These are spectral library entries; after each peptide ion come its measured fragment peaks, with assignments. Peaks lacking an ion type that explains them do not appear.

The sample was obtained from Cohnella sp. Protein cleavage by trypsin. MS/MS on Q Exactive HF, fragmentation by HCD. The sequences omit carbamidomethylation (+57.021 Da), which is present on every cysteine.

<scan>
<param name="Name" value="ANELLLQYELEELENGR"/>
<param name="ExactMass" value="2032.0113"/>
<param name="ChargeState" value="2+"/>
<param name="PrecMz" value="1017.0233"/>
<mzs>1605.786 1492.714 1379.640 1251.590 1088.526 1008.488 1008.010 959.479 846.407 588.314 541.306 428.213 411.190 315.131 175.120 136.077</mzs>
<intensities>0.36 1.00 0.80 0.83 0.62 0.92 0.54 0.53 0.44 0.37 0.48 0.75 0.35 0.93 0.82 0.78</intensities>
<ion>"y13" "y12" "y11" "y10" "y9" "precursor-NH3++" "precursor-H2O++" "y8" "y7" "y5" "b5" "b4" "b4-NH3" "b3" "y1" "imm Y"</ion>
</scan>
Estimated confidence: 99%

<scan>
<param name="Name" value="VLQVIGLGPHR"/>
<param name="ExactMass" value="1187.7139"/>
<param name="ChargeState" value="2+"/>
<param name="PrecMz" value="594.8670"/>
<mzs>976.569 848.515 749.444 636.359 466.252 440.287 341.219 228.135 213.160 185.165 175.119 110.072 101.071</mzs>
<intensities>0.44 0.65 0.87 1.00 0.39 0.26 0.83 0.15 0.40 0.55 0.50 0.31 0.53</intensities>
<ion>"y9" "y8" "y7" "y6" "y4" "b4" "b3" "internal-GLG" "b2" "a2" "y1" "imm H" "imm Q"</ion>
</scan>
Estimated confidence: 99%